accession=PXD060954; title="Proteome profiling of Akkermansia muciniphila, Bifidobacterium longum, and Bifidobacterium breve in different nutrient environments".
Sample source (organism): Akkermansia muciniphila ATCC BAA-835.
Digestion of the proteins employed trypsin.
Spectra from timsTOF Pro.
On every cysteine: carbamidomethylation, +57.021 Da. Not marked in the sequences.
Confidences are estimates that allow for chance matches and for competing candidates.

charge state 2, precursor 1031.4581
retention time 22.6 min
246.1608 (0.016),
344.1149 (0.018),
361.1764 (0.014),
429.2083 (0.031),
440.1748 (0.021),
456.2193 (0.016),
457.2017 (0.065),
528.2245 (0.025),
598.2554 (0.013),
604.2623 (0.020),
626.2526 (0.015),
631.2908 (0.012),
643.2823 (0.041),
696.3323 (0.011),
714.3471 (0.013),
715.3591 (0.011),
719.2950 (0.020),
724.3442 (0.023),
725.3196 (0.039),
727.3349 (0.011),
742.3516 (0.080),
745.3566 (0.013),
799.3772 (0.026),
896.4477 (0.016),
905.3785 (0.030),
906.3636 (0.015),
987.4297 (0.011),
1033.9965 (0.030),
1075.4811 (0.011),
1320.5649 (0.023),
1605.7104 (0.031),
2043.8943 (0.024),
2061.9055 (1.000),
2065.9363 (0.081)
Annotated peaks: {"y2 +AR": 246.1608, "y3 +D": 361.1764, "y5 +DQ": 604.2623, "y6 +D": 719.2950, "y7 +W": 905.3785, "y9 +GI": 1075.4811, "y12 +GGM": 1320.5649, "y14 +WV": 1605.7104, "b4": 344.1149, "b5 +I": 457.2017, "b6 +W": 643.2823, "b7 +V": 742.3516, "b8 +G": 799.3772, "b10 +GM": 987.4297, "b5-17": 440.1748, "b6-17": 626.2526, "b7-18": 724.3442, "b7-17": 725.3196, "a5": 429.2083, "p": 2061.9055}
Top candidate: GN[+0.9840]GNIWVGGMGIWDDQDAR (good, 90%); else GNGN[+0.9840]IWVGGMGIWDDQDAR (speculative, 5%)
Positional isomers that this scan does not fully resolve.
Chemical formula: C88H128N26O30S
Calculated mass: 2060.9010 Da
Share of listed intensity explained: 84%
Bond coverage: 11 of 18
From protein: Outer membrane autotransporter barrel domain protein (Amuc_0687, B2UPY9)
Species: Akkermansia muciniphila
Measured neutral mass: 2060.902 Da